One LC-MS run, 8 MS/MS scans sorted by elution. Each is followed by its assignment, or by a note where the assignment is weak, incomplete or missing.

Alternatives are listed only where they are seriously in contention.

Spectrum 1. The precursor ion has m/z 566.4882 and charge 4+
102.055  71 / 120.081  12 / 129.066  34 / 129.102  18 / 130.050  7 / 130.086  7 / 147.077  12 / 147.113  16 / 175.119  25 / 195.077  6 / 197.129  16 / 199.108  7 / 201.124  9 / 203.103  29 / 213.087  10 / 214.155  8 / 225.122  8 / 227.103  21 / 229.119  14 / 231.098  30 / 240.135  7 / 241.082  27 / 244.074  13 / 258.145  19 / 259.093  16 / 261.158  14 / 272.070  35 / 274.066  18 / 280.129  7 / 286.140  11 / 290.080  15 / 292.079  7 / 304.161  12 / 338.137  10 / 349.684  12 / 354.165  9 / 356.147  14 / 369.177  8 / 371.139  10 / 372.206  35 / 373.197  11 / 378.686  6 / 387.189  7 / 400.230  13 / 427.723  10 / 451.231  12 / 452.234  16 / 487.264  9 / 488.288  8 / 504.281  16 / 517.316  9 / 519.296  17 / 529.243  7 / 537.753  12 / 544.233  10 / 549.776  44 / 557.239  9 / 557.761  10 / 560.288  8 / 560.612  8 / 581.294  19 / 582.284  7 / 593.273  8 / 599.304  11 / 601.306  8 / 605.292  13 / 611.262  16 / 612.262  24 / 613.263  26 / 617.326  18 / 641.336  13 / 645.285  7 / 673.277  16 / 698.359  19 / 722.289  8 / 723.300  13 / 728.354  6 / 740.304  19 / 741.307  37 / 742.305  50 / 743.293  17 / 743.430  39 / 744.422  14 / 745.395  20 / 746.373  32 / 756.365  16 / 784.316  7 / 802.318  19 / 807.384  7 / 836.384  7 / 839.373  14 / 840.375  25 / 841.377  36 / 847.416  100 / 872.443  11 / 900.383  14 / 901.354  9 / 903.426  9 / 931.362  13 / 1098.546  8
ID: EREEEEEEEGNFN[Deamidated]HSLER, high
Modified residues: deamidation on N13
Matched intensity: 17%
Protein: DnaJ heat shock protein family (Hsp40) member C1 (DNAJC1, A0A8V0XW42)
Measured neutral mass: 2261.924 Da
Fragment matches:
- a1, 102.06
- immonium F, 120.08
- y1, 175.12
- y2, 304.16
- y6²⁺, 378.69
- y4, 504.28
- y9-NH3²⁺, 529.24
- y9²⁺, 537.75
- b4, 544.23
- y10-H2O²⁺, 593.27
- y5, 641.34
- a5, 645.29
- b5, 673.28
- y6, 756.37
- b6-H2O, 784.32
- b6, 802.32
- y7, 903.43
- b7, 931.36

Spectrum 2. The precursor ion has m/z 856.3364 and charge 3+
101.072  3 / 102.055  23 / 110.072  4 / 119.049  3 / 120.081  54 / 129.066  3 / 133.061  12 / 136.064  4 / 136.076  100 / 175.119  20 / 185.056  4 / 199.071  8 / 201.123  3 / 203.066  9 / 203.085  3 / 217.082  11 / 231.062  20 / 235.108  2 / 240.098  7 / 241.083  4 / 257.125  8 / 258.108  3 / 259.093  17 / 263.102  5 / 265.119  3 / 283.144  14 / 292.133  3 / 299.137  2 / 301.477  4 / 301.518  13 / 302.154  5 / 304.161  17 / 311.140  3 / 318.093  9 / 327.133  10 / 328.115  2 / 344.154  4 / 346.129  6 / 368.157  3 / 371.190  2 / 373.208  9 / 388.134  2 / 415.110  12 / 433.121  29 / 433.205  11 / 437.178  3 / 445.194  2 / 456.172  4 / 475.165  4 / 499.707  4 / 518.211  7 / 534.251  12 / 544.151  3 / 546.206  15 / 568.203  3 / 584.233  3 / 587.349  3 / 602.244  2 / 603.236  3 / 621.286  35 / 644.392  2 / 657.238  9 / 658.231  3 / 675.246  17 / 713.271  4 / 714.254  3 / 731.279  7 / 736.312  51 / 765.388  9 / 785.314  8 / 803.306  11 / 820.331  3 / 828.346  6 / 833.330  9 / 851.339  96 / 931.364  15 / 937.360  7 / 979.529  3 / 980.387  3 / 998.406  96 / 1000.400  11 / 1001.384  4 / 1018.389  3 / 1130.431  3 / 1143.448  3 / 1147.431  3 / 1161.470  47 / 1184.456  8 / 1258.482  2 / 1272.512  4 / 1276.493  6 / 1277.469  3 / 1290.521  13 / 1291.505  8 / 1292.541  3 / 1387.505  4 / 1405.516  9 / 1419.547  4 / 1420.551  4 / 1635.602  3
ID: DDSDLEQQSEEEYFDDSTEER at M+1, high
Modified residues: none
Matched intensity: 82%
Protein: Serum response factor-binding protein 1 (SRFBP1, A0A8V0X7V0)
Measured neutral mass: 2565.987 Da (M+1 peak)
Fragment matches:
- immonium Q, 101.07
- immonium E, 102.06
- immonium F, 120.08
- immonium Y, 136.08
- y1, 175.12
- internal SE-H2O, 199.07
- a2, 203.07
- internal SE, 217.08
- b2, 231.06
- internal FD-CO, 235.11
- internal EQ-H2O, 240.10
- internal EE-H2O, 241.08
- internal QQ, 257.13
- internal EQ, 258.11
- internal EE, 259.09
- internal FD, 263.10
- internal YF-CO, 283.14
- y2, 304.16
- internal YF, 311.14
- b3, 318.09
- internal QQS, 344.15
- internal LEQ, 371.19
- internal EEE, 388.13
- b4-H2O, 415.11
- b4, 433.12
- y3, 433.21
- internal SDLE, 445.19
- internal SEEE, 475.17
- y8²⁺, 499.71
- a5, 518.21
- y4, 534.25
- b5, 546.21
- y5, 621.29
- b6-H2O, 657.24
- b6, 675.25
- y6, 736.31
- b7, 803.31
- y7-H2O, 833.33
- y7, 851.34
- b8, 931.36
- y15-H2O²⁺, 937.36
- y8-H2O, 980.39
- y8, 998.41
- b9-H2O, 1000.40
- b9-NH3, 1001.38
- b9, 1018.39
- y9-H2O, 1143.45
- b10, 1147.43
- y9, 1161.47
- b11-H2O, 1258.48
- y10-H2O, 1272.51
- b11, 1276.49
- y10, 1290.52
- b12-H2O, 1387.51
- b12, 1405.52
- y11, 1419.55
- y11+i, 1420.55

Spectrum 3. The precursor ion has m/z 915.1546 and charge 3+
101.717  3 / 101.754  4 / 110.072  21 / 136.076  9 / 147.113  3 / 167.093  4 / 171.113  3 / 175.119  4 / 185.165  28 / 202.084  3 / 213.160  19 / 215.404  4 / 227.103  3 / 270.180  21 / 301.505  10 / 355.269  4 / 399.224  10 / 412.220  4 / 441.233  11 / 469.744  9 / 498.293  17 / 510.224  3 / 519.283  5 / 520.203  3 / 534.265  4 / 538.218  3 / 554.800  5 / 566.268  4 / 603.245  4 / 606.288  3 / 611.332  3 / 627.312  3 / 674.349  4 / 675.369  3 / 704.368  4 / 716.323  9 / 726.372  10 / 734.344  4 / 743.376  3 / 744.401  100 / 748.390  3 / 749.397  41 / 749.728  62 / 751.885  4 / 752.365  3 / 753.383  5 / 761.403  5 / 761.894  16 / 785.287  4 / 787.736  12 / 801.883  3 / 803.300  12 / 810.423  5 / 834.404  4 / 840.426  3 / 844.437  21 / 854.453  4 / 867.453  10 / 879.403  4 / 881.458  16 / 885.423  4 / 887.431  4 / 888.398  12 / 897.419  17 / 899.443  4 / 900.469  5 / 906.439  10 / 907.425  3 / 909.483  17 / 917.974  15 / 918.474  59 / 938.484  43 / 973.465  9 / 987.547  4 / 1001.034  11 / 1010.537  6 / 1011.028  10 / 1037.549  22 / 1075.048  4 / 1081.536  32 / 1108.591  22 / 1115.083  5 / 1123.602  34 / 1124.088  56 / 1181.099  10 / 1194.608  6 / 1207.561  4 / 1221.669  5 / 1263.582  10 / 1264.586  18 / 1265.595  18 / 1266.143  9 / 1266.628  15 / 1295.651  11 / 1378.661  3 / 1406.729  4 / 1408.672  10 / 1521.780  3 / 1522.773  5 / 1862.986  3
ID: VLGLDPEK[Carbamidomethyl]TNVNGGAIAVGHPLGASGSR, medium; alternatively VLGLDPE[Carbamidomethyl]KTNVNGGAIAVGHPLGASGSR, very low
Too few site-determining ions to place the modification firmly.
Measured neutral mass: 2742.442 Da
Fragment matches under the best match:
- immonium H, 110.07
- internal LG, 171.11
- y1, 175.12
- a2, 185.17
- b2, 213.16
- internal PE, 227.10
- b3, 270.18
- internal LGLD, 399.22
- internal PEK[Carbamidomethyl], 412.22
- y9²⁺, 441.23
- y10²⁺, 469.74
- b5, 498.29
- y11²⁺, 519.28
- y6, 534.27
- y12²⁺, 554.80
- y13²⁺, 611.33
- internal PEK[Carbamidomethyl]TN, 627.31
- y15²⁺, 675.37
- b14²⁺, 726.37
- y8, 744.40
- y17-H2O²⁺, 751.89
- b15-NH3²⁺, 753.38
- b15²⁺, 761.89
- y18²⁺, 810.42
- y26³⁺, 844.44
- y19²⁺, 867.45
- y9, 881.46
- precursor-NH3³⁺, 909.48
- y20²⁺, 917.97
- y10, 938.48
- b9, 1010.54
- y11, 1037.55
- y22²⁺, 1075.05
- y12, 1108.59
- y23-NH3²⁺, 1115.08
- y23²⁺, 1123.60
- y24²⁺, 1181.10
- y13, 1221.67
- y26²⁺, 1266.14
- y16, 1406.73
- b15, 1522.77
- b19, 1862.99

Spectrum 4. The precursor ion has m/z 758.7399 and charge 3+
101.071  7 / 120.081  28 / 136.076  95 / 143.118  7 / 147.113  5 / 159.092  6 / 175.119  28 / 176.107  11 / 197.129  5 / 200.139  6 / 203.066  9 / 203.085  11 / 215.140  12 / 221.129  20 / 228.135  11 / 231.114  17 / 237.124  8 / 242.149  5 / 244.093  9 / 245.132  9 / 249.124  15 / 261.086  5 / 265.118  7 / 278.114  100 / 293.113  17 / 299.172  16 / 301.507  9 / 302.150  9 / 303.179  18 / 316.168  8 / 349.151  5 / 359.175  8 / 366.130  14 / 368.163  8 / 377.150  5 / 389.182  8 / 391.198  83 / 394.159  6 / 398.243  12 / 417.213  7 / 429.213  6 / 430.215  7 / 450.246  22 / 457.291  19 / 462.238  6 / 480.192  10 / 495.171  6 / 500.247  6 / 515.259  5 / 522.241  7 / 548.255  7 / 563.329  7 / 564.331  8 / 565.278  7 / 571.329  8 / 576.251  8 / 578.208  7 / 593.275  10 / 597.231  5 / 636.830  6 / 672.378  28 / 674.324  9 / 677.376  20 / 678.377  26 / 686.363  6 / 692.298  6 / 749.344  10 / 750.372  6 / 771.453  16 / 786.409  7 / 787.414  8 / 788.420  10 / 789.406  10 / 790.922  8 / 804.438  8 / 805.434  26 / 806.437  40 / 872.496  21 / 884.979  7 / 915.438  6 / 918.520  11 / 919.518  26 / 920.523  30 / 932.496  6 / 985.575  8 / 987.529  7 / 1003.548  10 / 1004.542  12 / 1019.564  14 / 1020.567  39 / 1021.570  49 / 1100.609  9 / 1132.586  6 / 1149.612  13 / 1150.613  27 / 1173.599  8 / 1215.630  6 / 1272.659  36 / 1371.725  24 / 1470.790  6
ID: FTASVGIQVVGDDLTVTNPK[Carbamidomethyl]R, medium
Measured neutral mass: 2273.198 Da
Fragment matches:
- immonium Q, 101.07
- immonium F, 120.08
- y1, 175.12
- a2, 221.13
- b2-H2O, 231.11
- b2, 249.12
- internal GIQ, 299.17
- b3-H2O, 302.15
- b4-H2O, 389.18
- internal VGIQ, 398.24
- y3, 457.29
- y4, 571.33
- y11²⁺, 636.83
- y5, 672.38
- y12²⁺, 686.36
- y6, 771.45
- b8-H2O, 786.41
- b8-NH3, 787.41
- y14-H2O²⁺, 790.92
- b8, 804.44
- y7, 872.50
- y16²⁺, 884.98
- y8, 985.58
- y19-H2O²⁺, 1004.54
- y9, 1100.61
- y10, 1215.63
- y11, 1272.66
- y12, 1371.73
- y13, 1470.79

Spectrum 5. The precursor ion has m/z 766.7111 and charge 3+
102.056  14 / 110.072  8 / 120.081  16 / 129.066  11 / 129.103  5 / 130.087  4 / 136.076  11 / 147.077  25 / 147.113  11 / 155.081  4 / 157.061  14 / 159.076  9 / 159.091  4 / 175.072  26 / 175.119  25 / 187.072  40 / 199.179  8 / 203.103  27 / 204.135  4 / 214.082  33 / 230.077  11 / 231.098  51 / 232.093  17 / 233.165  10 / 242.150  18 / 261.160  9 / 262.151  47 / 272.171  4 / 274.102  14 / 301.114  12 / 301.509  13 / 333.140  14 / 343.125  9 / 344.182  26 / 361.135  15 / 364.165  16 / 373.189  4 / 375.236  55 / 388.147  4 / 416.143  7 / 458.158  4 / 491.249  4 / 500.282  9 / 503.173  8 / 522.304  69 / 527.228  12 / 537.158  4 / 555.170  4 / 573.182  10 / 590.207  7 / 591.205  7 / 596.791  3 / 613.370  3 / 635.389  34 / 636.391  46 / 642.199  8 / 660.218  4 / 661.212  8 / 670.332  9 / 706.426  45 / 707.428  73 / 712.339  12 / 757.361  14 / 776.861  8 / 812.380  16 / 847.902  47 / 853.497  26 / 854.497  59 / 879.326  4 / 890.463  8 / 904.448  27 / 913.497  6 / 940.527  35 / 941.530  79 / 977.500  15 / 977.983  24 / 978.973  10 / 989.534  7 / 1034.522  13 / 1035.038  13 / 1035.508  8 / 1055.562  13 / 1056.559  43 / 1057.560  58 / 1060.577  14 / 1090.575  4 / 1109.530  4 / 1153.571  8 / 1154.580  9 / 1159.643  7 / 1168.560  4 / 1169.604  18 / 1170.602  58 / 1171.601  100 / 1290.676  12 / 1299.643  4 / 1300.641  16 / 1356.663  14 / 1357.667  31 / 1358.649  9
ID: TELFIAAEGIH[Carbamidomethyl]TGQFVYC[Carbamidomethyl]GK, medium
Measured neutral mass: 2297.111 Da
Fragment matches:
- immonium E, 102.06
- immonium H, 110.07
- immonium F, 120.08
- y1-H2O, 129.10
- y1-NH3, 130.09
- immonium Y, 136.08
- y1, 147.11
- a2, 203.10
- y2, 204.14
- b2, 231.10
- b3, 344.18
- y3, 364.17
- b4, 491.25
- y4, 527.23
- y12²⁺, 712.34
- y13²⁺, 776.86
- y14²⁺, 812.38
- y15²⁺, 847.90
- y16²⁺, 904.45
- y17²⁺, 977.98
- y18²⁺, 1034.52

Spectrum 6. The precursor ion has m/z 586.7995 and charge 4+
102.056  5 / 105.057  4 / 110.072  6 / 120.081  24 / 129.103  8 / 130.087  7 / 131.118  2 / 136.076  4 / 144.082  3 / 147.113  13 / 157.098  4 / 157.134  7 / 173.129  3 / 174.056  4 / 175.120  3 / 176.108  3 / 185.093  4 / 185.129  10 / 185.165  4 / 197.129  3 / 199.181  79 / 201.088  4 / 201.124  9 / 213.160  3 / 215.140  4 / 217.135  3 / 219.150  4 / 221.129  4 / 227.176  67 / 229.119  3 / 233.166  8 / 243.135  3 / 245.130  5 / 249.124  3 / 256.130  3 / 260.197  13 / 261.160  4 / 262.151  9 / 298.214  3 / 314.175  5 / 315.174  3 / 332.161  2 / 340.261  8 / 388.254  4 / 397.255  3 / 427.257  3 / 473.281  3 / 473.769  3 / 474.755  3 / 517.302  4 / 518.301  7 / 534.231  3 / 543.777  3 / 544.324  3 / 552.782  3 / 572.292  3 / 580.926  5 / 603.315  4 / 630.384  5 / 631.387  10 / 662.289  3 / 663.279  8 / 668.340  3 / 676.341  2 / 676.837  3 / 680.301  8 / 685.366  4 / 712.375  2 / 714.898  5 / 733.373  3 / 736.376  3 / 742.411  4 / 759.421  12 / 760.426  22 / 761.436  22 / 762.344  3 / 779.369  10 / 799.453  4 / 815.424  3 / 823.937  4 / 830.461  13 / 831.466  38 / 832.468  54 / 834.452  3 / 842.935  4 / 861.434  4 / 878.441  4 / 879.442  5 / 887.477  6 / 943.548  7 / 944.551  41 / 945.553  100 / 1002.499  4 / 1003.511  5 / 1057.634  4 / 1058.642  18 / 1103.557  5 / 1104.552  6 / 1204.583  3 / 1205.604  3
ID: QHLGDEVVLFTTDGASQFHLK at M+2, high
Modified residues: none
Matched intensity: 36%
Measured neutral mass: 2343.169 Da (M+2 peak)
Fragment matches:
- immonium E, 102.06
- immonium H, 110.07
- immonium F, 120.08
- y1-H2O, 129.10
- y1-NH3, 130.09
- y1, 147.11
- y2, 260.20
- y3, 397.26
- b5-NH3, 534.23
- y4, 544.32
- b6-H2O, 662.29
- b6-NH3, 663.28
- y12²⁺, 676.34
- y12²⁺+i, 676.84
- b6, 680.30
- y6, 759.42
- y6+i, 760.43
- y6+2i, 761.44
- b7-NH3, 762.34
- b7, 779.37
- y7, 830.46
- y7+i, 831.47
- y7+2i, 832.47
- b8, 878.44
- b8+i, 879.44
- y8, 887.48
- y9, 1002.50
- y9+i, 1003.51
- y10, 1103.56
- y10+i, 1104.55
- y11, 1204.58

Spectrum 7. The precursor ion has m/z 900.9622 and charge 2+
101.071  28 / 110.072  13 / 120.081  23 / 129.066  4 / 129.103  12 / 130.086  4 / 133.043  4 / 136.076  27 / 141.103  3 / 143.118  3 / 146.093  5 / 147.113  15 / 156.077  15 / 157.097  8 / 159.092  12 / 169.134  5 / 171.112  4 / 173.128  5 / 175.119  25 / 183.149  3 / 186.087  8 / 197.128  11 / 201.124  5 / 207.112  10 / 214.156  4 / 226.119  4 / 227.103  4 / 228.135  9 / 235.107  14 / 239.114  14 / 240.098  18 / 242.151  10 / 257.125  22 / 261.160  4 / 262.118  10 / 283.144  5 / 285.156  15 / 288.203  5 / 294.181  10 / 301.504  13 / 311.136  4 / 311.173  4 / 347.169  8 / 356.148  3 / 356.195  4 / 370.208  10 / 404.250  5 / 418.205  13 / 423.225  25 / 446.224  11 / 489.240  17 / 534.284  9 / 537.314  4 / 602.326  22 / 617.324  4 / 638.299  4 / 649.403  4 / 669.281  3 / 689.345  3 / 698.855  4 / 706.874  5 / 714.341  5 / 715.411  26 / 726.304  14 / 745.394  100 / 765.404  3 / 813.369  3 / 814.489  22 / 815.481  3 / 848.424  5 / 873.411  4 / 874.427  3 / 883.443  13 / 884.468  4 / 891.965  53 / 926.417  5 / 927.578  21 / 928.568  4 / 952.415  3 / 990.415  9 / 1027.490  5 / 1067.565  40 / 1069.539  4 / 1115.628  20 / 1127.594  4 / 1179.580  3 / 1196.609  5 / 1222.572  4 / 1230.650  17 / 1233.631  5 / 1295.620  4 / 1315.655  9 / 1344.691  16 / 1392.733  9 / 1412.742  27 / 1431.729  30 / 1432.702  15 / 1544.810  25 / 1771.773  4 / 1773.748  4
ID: QQLSNDGMLVILAAGDR, fairly high
Modified residues: none
Matched intensity: 36%
Measured neutral mass: 1799.910 Da
Fragment matches:
- a1, 101.07
- y1, 175.12
- b2-H2O, 239.11
- b2-NH3, 240.10
- b2, 257.13
- y3, 347.17
- b3, 370.21
- y4, 418.21
- y5, 489.24
- y6, 602.33
- b6-NH3, 669.28
- y7, 715.41
- b7-NH3, 726.30
- y8, 814.49
- precursor-H2O²⁺, 891.97
- y11, 1115.63
- y12, 1230.65
- y13, 1344.69
- y14, 1431.73
- y15, 1544.81

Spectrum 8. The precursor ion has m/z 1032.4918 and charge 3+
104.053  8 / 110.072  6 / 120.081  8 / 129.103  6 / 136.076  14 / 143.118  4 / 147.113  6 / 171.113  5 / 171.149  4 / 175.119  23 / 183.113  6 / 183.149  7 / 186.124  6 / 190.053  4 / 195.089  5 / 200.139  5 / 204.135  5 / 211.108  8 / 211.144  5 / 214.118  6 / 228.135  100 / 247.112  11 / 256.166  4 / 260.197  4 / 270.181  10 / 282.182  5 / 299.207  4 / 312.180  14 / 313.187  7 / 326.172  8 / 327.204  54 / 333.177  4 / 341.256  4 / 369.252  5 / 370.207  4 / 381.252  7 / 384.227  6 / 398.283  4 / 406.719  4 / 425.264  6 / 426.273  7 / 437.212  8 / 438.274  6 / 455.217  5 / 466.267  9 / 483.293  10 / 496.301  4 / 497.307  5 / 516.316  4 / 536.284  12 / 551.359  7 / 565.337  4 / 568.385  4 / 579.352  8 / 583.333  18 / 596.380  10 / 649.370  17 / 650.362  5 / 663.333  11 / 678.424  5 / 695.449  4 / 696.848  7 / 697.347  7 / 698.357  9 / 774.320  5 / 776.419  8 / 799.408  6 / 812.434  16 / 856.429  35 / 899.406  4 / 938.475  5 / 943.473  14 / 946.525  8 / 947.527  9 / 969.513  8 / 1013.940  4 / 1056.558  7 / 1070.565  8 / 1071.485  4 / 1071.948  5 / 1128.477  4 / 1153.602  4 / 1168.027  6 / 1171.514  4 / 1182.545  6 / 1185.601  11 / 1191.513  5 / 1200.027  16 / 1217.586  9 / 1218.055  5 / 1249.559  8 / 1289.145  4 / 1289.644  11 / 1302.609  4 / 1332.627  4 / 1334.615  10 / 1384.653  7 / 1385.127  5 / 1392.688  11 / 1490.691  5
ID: LNVVGLVGSIDNDFC[Carbamidomethyl]GTDM[Oxidation]TIGTDSALHR at M+2, high
Modified residues: carbamidomethylation on C15 and oxidation on M19
Matched intensity: 59%
Measured neutral mass: 3094.454 Da (M+2 peak)
Fragment matches:
- immonium M, 104.05
- immonium H, 110.07
- immonium F, 120.08
- internal GL-CO, 143.12
- internal GL, 171.11
- y1, 175.12
- internal NV-CO, 186.12
- a2, 200.14
- b2-NH3, 211.11
- internal NV, 214.12
- b2, 228.14
- internal VVG, 256.17
- internal VGL, 270.18
- a3, 299.21
- y2, 312.18
- internal NVV, 313.19
- b3, 327.20
- internal VVGL, 369.25
- internal NVVG, 370.21
- y3, 425.26
- b4, 426.27
- b5-NH3, 466.27
- b5, 483.29
- y4, 496.30
- a6, 568.39
- b6-NH3, 579.35
- y5, 583.33
- b6, 596.38
- b7-NH3, 678.42
- b7, 695.45
- y6, 698.36
- y7, 799.41
- y8, 856.43
- y16²⁺, 899.41
- y9, 969.51
- y18²⁺, 1013.94
- y10, 1070.57
- y11-CH4SO, 1153.60
- y22-CH4SO²⁺, 1168.03
- y21²⁺, 1171.51
- y22-NH3²⁺, 1191.51
- y22²⁺, 1200.03
- y11, 1217.59
- y23²⁺, 1249.56
- y25-CH4SO²⁺, 1302.61
- y12, 1332.63
- y25²⁺, 1334.62
- y14, 1490.69

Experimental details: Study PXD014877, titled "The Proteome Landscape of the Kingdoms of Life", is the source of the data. Conditions of this sample: organism: Gallus gallus; fraction: high-pH fraction 7. Cleaved with trypsin. The instrument was Q Exactive, and the fragmentation method was HCD.